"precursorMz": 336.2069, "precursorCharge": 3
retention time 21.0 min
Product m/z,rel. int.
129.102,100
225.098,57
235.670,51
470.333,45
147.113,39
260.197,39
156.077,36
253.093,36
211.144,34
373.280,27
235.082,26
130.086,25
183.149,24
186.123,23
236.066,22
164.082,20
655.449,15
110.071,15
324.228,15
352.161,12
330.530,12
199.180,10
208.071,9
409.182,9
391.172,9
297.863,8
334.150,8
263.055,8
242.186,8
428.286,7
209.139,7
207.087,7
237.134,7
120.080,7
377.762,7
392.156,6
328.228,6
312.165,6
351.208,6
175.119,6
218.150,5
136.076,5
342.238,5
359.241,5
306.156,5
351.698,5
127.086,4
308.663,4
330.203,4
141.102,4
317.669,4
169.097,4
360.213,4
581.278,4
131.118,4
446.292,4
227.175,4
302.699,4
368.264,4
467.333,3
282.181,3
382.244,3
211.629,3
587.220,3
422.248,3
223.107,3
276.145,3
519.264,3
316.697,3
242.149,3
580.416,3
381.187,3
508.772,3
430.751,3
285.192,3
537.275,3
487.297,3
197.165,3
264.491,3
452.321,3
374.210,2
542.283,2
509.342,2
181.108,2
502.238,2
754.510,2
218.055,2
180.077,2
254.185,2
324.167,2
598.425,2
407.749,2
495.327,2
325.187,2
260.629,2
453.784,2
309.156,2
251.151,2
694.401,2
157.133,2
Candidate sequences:
* N[+0.9840]HVGKPLLK (confident)
Modifications: deamidation on N1 | Molecular formula: C46H79N13O12 | Theoretical neutral mass: 1005.5971 Da | Error: +1.7 ppm | Matched intensity: 76% | Cleavages seen: 8 of 8 | Neutral mass: 1005.599 Da | Order taken from the database: none
Explained peaks: 129.102 y(1)-H2O, 225.098 a(2), 235.670 y(4)++, 470.333 y(4), 147.113 y(1), 260.197 y(2), 253.093 b(2), 211.144 int(PL), 373.280 y(3), 235.082 b(2)-H2O, 130.086 y(1)-NH3, 183.149 int(PL-CO), 186.123 int(GK), 236.066 b(2)-NH3, 655.449 y(6), 110.071 H immonium, 324.228 int(PLL), 352.161 b(3), 330.530 parent-NH3+++, 199.180 int(LL-CO), 409.182 b(4), 391.172 b(4)-H2O, 297.863 y(8)+++, 334.150 b(3)-H2O, 242.186 y(2)-H2O, 209.139 int(HV-CO), 237.134 int(HV), 377.762 y(7)++, 392.156 b(4)-NH3, 328.228 y(6)++, 308.663 b(6)-H2O++, 330.203 parent-H2O+++, 317.669 b(6)++, 446.292 y(8)++, 227.175 int(LL), 382.244 int(VGKP), 422.248 int(HVGK), 519.264 b(5)-H2O, 381.187 a(4), 430.751 b(8)++, 285.192 int(VGK), 537.275 b(5), 452.321 y(4)-H2O, 374.210 b(7)++, 754.510 y(7), 324.167 a(3), 598.425 y(5), 260.629 b(5)-NH3++, 309.156 b(6)-NH3++

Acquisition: organism=Homo sapiens. Recorded for this sample: clinical group: histologically normal; time: adult; material: B cells; extract: basic reversed-phase peptide fractionation; method: basic reversed-phase fractionation, LTQ Orbitrap Elite; fraction: 02. Tandem mass spectra were obtained by HCD.